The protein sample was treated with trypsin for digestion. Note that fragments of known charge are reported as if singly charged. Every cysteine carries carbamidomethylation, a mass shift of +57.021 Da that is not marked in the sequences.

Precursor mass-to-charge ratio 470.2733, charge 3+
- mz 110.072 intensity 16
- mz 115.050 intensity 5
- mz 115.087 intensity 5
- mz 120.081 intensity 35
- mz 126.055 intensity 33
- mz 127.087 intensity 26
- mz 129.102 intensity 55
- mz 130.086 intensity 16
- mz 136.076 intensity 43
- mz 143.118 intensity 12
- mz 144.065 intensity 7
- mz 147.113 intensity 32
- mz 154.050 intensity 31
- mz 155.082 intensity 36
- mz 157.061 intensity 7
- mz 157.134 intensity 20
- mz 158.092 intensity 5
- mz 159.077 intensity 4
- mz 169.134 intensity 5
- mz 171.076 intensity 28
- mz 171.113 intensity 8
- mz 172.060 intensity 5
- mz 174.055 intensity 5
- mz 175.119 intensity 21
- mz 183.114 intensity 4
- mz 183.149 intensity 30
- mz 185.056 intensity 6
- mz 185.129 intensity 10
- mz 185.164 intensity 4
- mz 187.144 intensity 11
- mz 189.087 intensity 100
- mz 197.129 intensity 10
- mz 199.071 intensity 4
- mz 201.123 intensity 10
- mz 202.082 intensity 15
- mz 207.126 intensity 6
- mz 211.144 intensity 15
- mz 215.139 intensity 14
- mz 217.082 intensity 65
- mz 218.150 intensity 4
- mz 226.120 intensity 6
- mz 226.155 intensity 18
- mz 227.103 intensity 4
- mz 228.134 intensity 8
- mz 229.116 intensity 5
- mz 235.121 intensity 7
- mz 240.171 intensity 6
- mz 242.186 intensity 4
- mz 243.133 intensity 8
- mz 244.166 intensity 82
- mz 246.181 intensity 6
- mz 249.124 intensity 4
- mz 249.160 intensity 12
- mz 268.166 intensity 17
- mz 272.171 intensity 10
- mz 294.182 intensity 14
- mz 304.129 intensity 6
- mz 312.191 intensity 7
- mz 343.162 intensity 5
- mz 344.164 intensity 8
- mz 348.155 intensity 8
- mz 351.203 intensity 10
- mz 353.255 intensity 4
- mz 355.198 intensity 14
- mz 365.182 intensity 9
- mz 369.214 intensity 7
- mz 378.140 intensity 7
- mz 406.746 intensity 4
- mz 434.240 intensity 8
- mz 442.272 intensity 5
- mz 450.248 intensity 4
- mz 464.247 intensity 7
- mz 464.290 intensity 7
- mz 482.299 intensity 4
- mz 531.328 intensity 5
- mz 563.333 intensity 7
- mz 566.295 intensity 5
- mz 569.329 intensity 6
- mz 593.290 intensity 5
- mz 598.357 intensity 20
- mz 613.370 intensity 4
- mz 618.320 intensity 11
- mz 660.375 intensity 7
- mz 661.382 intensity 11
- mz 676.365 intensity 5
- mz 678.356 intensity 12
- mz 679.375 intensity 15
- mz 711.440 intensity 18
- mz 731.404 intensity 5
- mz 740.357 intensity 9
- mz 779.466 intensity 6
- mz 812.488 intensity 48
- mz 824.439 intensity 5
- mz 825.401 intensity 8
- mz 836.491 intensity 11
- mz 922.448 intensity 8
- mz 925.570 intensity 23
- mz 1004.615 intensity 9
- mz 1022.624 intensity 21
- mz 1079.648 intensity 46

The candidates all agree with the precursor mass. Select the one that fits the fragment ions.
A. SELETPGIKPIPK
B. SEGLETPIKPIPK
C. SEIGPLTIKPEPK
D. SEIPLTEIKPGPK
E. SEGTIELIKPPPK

Option C: SEIGPLTIKPEPK. The number of matched b and y ions is 5 for A, 5 for B, 10 for C, 5 for D and 5 for E.

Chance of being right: 99%
Identified fragments:
  189.09 a2
  244.17 y2
  217.08 b2
  129.10 y1-18
  812.49 y7
  1079.65 y10
  147.11 y1
  925.57 y8
  1022.62 y9
  598.36 y5
  226.16 y2-18
  711.44 y6
  268.17 IGP internal
  130.09 y1-17
  294.18 PLT-18 internal
  355.20 y3-18
  1004.62 y9-18
  312.19 PLT internal
  369.21 GPLT internal
  406.75 y7^2+
  199.07 b2-18